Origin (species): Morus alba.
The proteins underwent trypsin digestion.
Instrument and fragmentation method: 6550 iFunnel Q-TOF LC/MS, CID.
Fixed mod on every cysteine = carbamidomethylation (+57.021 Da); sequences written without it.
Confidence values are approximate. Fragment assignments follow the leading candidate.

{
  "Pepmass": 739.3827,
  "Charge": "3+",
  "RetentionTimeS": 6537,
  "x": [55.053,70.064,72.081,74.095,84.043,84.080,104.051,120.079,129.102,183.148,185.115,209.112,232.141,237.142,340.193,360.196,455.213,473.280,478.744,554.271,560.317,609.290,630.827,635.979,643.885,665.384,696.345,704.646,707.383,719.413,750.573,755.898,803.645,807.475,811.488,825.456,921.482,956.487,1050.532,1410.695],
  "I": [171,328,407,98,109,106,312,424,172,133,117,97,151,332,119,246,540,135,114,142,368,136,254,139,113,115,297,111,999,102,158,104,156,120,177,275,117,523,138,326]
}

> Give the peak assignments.
- y2 +GR, 232.141
- y3 +Q, 360.196
- y4 +I, 473.280
- y4++, 237.142
- y5 +S, 560.317
- y6 +F, 707.383
- y8 +DV, 921.482
- y9 +E, 1050.532
- y11++ +PI, 630.827
- y12++ +M, 696.345
- b7, 825.456
- b8 +M, 956.487
- b8++, 478.744
- b12, 1410.695
- a1, 84.043
- int PIED, 455.213
- imm P, 70.064
- imm V, 72.081
- imm K-NH3, 84.080
- imm M, 104.051
- imm F, 120.079

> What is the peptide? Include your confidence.
(-17.03)-QLDKPFLMPIEDVFSIQGR
Reliability: confident
Next best: nothing close